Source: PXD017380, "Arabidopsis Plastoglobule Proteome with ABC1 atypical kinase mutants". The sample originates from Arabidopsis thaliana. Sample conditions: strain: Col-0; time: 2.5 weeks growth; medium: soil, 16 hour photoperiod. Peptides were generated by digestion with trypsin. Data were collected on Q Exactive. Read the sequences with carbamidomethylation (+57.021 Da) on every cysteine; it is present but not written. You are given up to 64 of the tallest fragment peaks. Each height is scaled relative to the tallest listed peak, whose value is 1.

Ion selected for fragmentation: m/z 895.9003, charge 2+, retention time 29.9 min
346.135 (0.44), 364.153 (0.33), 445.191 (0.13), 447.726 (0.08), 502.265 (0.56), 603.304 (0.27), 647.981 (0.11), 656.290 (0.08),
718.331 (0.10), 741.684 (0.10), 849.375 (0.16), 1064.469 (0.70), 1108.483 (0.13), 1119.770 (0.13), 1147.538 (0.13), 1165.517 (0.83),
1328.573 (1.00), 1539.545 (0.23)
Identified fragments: y5+ 502.265; y6+ 603.304; y7+ 718.331; y8+ 849.375; y11+ 1064.469; y12+ 1165.517; y13+ 1328.573; b3+ 364.153; y13-NH3++ 656.290; b3-H2O+ 346.135
Putative peptide: FESVYTGGTMDTPNSGK (99%)
Modifications: none
Molecular formula: C76H115N19O29S
Error: +1.8 ppm
Explained intensity: 81%
Bond coverage: 8 of 16
Measured neutral mass: 1789.786 Da